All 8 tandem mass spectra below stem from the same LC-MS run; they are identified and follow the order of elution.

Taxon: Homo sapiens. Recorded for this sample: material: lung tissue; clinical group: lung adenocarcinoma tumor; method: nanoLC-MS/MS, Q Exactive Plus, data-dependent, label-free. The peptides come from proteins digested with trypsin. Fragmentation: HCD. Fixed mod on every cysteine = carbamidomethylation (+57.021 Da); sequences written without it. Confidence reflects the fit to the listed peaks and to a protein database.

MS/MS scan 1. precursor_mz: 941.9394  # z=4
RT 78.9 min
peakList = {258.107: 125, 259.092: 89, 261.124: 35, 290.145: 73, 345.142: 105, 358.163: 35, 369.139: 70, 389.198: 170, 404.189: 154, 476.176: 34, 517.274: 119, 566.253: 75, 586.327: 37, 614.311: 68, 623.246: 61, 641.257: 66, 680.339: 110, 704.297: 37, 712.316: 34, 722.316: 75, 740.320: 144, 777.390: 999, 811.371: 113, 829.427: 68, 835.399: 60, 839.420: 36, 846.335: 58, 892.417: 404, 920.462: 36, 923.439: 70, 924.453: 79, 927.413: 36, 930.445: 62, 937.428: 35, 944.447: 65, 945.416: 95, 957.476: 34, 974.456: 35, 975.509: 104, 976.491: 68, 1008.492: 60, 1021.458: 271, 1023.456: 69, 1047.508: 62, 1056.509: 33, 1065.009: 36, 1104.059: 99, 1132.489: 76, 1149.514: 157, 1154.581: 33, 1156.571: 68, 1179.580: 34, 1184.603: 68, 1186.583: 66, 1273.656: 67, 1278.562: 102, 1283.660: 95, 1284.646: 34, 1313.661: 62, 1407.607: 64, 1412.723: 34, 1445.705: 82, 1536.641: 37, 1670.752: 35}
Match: SQETGDLDVGGLQETDKIIEVEEEQEDPYLNDR as its M+1 isotope [0.90]
Taxon: Homo sapiens
What each peak is: 258.107 -> QE internal; 259.092 -> EE internal; 261.124 -> PY internal; 290.145 -> y2; 345.142 -> b3; 358.163 -> EVE internal; 389.198 -> y6^2; 404.189 -> y3; 517.274 -> y4; 566.253 -> y9-18^2; 680.339 -> y5; 704.297 -> y11^2; 777.390 -> y6; 846.335 -> b8; 892.417 -> y7; 927.413 -> b9-18; 937.428 -> precursor-17^4; 945.416 -> b9; 1021.458 -> y8; 1056.509 -> b20-17^2; 1065.009 -> b20^2; 1132.489 -> y9-17; 1149.514 -> y9; 1278.562 -> y10; 1407.607 -> y11; 1536.641 -> y12

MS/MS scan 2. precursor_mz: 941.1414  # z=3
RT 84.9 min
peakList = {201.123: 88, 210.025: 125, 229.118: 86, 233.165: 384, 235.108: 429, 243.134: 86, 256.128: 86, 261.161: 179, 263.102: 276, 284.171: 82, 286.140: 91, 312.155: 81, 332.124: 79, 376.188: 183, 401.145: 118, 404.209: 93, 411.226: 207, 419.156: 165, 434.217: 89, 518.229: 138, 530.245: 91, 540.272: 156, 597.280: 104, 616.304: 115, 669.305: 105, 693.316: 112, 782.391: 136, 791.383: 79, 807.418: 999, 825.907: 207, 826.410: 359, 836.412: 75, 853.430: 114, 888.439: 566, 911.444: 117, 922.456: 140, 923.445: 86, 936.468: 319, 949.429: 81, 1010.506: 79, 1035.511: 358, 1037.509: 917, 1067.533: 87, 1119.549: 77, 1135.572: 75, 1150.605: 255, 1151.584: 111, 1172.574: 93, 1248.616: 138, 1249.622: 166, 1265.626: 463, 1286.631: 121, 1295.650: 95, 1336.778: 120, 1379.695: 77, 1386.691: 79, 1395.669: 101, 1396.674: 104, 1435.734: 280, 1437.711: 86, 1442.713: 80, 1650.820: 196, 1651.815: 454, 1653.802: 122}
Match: FIDPLAKEEENVGIDITEPLYMQR as its M+1 isotope [0.85]; anything else [0.15]
Taxon: Homo sapiens
What each peak is: 201.123 -> ID-28 internal; 229.118 -> ID internal; 233.165 -> a2; 261.161 -> b2; 286.140 -> GID internal; 376.188 -> b3; 404.209 -> y6^2; 434.217 -> y3; 597.280 -> y4; 807.418 -> y6; 936.468 -> y7; 1037.509 -> y8; 1150.605 -> y9; 1172.574 -> b10; 1248.616 -> y10-17; 1249.622 -> y10-17+i; 1265.626 -> y10; 1286.631 -> b11; 1435.734 -> y12; 1442.713 -> b13; 1653.802 -> b15-17

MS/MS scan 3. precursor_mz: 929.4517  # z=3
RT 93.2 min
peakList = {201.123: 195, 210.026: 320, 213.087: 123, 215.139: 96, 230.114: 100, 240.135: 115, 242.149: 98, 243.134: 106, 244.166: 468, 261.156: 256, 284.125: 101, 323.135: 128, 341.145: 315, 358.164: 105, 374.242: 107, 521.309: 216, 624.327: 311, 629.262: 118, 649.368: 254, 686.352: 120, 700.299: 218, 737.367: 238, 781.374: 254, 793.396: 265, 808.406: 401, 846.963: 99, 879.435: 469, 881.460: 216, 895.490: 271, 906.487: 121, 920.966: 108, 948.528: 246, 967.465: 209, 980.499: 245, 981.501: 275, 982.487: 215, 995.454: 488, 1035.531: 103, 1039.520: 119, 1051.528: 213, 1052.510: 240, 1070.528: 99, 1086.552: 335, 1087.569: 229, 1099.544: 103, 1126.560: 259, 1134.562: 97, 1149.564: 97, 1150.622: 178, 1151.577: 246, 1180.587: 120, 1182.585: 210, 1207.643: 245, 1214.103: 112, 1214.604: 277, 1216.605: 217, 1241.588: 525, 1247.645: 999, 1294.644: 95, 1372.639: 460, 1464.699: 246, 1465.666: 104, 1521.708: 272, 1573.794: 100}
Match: ETQPPDLPTTALGGCPSDWIQFLNK as its M+1 isotope [0.90]
Taxon: Homo sapiens
What each peak is: 213.087 -> b2-18; 242.149 -> ALG internal; 261.156 -> y2; 341.145 -> b3-18; 374.242 -> y3; 521.309 -> y4; 624.327 -> y10^2; 649.368 -> y5; 781.374 -> b7; 948.528 -> y7; 1214.103 -> y22^2; 1214.604 -> y22^2+i; 1247.645 -> y10; 1464.699 -> y12; 1521.708 -> y13

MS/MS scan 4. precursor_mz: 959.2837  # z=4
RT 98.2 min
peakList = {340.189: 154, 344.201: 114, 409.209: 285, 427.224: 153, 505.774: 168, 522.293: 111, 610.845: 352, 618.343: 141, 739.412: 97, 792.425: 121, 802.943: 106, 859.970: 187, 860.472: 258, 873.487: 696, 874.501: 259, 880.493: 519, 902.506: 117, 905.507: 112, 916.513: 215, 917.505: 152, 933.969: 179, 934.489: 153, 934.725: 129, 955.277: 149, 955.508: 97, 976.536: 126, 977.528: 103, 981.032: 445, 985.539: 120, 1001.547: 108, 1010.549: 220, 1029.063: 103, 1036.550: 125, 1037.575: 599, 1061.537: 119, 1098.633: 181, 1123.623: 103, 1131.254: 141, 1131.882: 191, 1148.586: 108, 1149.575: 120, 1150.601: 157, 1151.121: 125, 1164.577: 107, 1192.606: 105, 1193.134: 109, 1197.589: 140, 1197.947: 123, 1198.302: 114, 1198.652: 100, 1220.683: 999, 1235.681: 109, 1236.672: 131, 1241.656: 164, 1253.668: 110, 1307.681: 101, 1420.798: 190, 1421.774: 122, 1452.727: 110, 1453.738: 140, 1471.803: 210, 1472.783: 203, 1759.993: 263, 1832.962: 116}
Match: KIAELEMGLLHLQQNIEIPEISLPIHPMITNVAK as its M+1 isotope [0.90]
Taxon: Homo sapiens
What each peak is: 340.189 -> EIP internal; 505.774 -> y9^2; 610.845 -> y11^2; 618.343 -> b11^2; 802.943 -> b14^2; 859.970 -> b15^2; 860.472 -> b15^2+i; 873.487 -> y8; 880.493 -> y16^2; 916.513 -> b16^2; 981.032 -> b17^2; 985.539 -> b9; 1001.547 -> y18^2; 1010.549 -> y9; 1029.063 -> b18-17^2; 1037.575 -> b18^2; 1098.633 -> b10; 1123.623 -> y10; 1150.601 -> b20^2; 1198.652 -> b21-17^2; 1220.683 -> y11; 1235.681 -> b11; 1241.656 -> b22-18^2; 1420.798 -> y13; 1471.803 -> b26-18^2; 1759.993 -> y16

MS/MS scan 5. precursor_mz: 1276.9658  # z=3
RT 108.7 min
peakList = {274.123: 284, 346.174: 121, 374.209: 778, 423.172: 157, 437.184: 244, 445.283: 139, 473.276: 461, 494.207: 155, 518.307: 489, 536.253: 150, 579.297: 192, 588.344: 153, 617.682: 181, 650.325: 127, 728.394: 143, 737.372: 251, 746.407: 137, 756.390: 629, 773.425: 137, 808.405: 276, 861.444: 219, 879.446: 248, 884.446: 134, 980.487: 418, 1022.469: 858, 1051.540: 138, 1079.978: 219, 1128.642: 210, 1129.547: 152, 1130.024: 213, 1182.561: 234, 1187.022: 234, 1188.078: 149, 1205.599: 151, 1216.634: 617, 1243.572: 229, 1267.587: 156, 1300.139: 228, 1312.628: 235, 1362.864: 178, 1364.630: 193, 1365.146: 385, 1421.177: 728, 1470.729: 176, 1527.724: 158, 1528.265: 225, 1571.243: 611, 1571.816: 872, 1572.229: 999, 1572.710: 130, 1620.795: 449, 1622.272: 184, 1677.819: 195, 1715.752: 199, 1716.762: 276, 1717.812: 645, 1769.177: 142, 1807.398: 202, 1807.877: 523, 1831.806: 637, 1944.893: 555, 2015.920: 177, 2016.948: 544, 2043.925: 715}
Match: TLPYLVSNVIELLDVDPNDQEEDGANIDLDSQRK as its M+1 isotope [0.90]
Taxon: Homo sapiens
What each peak is: 374.209 -> LPY internal; 473.276 -> PYLV internal; 518.307 -> y4; 588.344 -> b5; 728.394 -> y6-18; 746.407 -> y6; 861.444 -> y7; 1022.469 -> y18^2; 1079.978 -> y19^2; 1187.022 -> y21^2; 1216.634 -> y11; 1243.572 -> y22^2; 1364.630 -> y24^2; 1421.177 -> y25^2; 1470.729 -> y26^2; 1527.724 -> y27^2; 1571.243 -> y28^2; 1572.710 -> y14-17; 1620.795 -> y29^2; 1717.812 -> y15; 1807.398 -> y32^2; 2043.925 -> y18

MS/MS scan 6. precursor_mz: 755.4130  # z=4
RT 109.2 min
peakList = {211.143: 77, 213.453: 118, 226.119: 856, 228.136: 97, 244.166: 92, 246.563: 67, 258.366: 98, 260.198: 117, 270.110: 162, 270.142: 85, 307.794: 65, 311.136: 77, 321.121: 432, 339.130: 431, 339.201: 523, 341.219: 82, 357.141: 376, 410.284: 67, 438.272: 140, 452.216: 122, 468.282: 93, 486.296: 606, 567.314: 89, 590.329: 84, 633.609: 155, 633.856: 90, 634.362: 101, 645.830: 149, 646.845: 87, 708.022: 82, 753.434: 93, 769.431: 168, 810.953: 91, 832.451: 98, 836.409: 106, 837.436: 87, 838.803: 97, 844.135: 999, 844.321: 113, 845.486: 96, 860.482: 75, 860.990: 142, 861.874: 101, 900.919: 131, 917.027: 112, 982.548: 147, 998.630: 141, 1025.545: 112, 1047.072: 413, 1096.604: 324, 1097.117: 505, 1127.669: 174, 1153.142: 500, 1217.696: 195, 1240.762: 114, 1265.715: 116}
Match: EASSLPQLVEMIVDHQIETGLLKPELK as its M+1 isotope [0.90]
Taxon: Homo sapiens
What each peak is: 211.143 -> LP internal; 226.119 -> PQ internal; 260.198 -> y2; 270.110 -> b3-18; 339.201 -> LPQ internal; 341.219 -> QLV internal; 357.141 -> b4-18; 438.272 -> PQLV internal; 468.282 -> y4-18; 486.296 -> y4; 567.314 -> PQLVE internal; 753.434 -> y13^2; 810.953 -> y14^2; 844.135 -> y22^3; 860.482 -> y15^2; 860.990 -> y15^2+i; 917.027 -> y16^2; 982.548 -> y17^2; 998.630 -> y9; 1047.072 -> y18^2; 1096.604 -> y19^2; 1127.669 -> y10; 1153.142 -> y20^2; 1240.762 -> y11; 1265.715 -> y22^2

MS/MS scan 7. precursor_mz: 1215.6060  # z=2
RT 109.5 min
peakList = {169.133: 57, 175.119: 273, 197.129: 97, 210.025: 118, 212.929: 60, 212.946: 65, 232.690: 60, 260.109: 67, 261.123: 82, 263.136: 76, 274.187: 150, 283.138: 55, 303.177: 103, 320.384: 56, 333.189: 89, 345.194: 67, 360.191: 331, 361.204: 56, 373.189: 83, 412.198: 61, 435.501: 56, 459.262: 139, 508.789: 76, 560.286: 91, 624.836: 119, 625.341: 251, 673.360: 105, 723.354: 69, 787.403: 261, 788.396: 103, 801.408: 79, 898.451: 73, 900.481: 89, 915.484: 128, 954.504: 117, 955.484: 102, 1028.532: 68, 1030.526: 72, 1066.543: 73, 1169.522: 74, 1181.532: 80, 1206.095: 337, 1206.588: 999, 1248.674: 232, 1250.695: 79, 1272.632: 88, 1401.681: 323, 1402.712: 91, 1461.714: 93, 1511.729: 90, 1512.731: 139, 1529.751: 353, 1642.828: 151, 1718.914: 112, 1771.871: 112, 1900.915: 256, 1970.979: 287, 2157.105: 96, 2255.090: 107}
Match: VPYVAQEIQEEIDELLQEQR as its M+1 isotope [0.85]; VPYVAQ[Deamidated]EIQEEIDELLQEQR [0.05]
Either deamidation, or the instrument picked a heavier isotope.
Taxon: Homo sapiens
What each peak is under the best match: 169.133 -> a2; 175.119 -> y1; 197.129 -> b2; 261.123 -> PY internal; 303.177 -> y2; 360.191 -> b3; 459.262 -> b4; 560.286 -> y4; 673.360 -> y5; 787.403 -> b7; 898.451 -> y7-17; 900.481 -> b8; 915.484 -> y7; 1028.532 -> b9; 1030.526 -> y8; 1206.095 -> precursor-18^2; 1206.588 -> precursor-17^2; 1272.632 -> y10; 1401.681 -> y11; 1511.729 -> y12-18; 1512.731 -> y12-17; 1529.751 -> y12; 1642.828 -> y13; 1771.871 -> y14; 1970.979 -> y16; 2255.090 -> b19

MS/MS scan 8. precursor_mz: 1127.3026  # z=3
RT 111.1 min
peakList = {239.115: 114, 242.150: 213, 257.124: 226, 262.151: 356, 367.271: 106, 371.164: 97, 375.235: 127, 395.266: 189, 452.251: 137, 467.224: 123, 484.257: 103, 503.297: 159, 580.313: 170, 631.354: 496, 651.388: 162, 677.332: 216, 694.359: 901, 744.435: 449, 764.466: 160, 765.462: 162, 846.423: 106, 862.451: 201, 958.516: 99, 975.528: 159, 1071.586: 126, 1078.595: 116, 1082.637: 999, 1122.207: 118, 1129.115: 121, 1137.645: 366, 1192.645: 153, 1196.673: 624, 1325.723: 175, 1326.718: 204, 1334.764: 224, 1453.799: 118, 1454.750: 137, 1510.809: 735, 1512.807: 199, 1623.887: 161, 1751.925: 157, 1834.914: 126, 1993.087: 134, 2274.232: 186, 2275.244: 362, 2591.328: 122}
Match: QVIQQNPALLPALLQQLGQENPQLLQQISR as its M+1 isotope [0.85]; anything else [0.15]
Taxon: Homo sapiens
What each peak is: 242.150 -> IQ internal; 257.124 -> QQ internal; 262.151 -> y2; 375.235 -> y3; 395.266 -> PALL internal; 452.251 -> b4-17; 503.297 -> y4; 580.313 -> b5-17; 631.354 -> y5; 651.388 -> PALLQQ internal; 694.359 -> b6-17; 744.435 -> y6; 862.451 -> b8-17; 975.528 -> b9-17; 1082.637 -> y9; 1129.115 -> y20-17^2; 1137.645 -> y20^2; 1196.673 -> y10; 1325.723 -> y11; 1326.718 -> y11+i; 1334.764 -> y24^2; 1453.799 -> y12; 1510.809 -> y13; 1623.887 -> y14; 1751.925 -> y15; 1993.087 -> y17; 2274.232 -> y20; 2275.244 -> y20+i